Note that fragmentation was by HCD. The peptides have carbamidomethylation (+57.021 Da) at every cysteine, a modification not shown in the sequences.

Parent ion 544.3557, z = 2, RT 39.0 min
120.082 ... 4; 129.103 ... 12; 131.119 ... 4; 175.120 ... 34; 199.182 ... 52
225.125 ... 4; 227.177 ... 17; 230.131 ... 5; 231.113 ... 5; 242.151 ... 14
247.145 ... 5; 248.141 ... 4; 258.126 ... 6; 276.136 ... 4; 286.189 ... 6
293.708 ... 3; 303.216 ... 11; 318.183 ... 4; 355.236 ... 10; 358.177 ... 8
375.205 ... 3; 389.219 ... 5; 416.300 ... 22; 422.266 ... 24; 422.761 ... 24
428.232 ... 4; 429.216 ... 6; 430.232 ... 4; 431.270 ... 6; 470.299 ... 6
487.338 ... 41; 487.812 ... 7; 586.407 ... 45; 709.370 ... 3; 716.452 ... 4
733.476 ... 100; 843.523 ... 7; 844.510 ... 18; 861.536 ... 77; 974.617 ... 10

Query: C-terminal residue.
Arginine (R)

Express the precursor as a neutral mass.
1086.697 Da, obtained as 2 × (m/z − 1.00728).

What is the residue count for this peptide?
Number of residues: 9.

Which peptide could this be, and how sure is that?
ILQFVAIKR
Confidence in the match: 99%

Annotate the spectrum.
733.48 -> y6; 861.54 -> y7; 199.18 -> a2; 586.41 -> y5; 487.34 -> y4; 175.12 -> y1; 422.76 -> y7-NH3++; 416.30 -> y3; 844.51 -> y7-NH3; 227.18 -> b2; 242.15 -> internal LQ; 303.22 -> y2; 355.24 -> b3; 974.62 -> y8; 487.81 -> y8++; 286.19 -> y2-NH3; 431.27 -> y7++; 389.22 -> internal LQF; 247.15 -> internal FV; 248.14 -> internal QF-CO; 120.08 -> F immonium; 276.14 -> internal QF; 318.18 -> internal FVA; 716.45 -> y6-NH3; 375.21 -> internal QFV; 293.71 -> y5++

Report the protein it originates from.
ADP-ribose pyrophosphatase, mitochondrial (NUDT9, Q9BW91), residues 196 to 204.

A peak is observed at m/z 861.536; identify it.
At m/z 861.536: y7, corresponding to the last 7 residues (QFVAIKR), charge 1+.

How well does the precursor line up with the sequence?
Error +5.0 ppm vs. calculated m/z 544.3530.

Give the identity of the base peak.
The signal at m/z 733.476 is annotated y6: the last 6 residues (FVAIKR), charge 1+.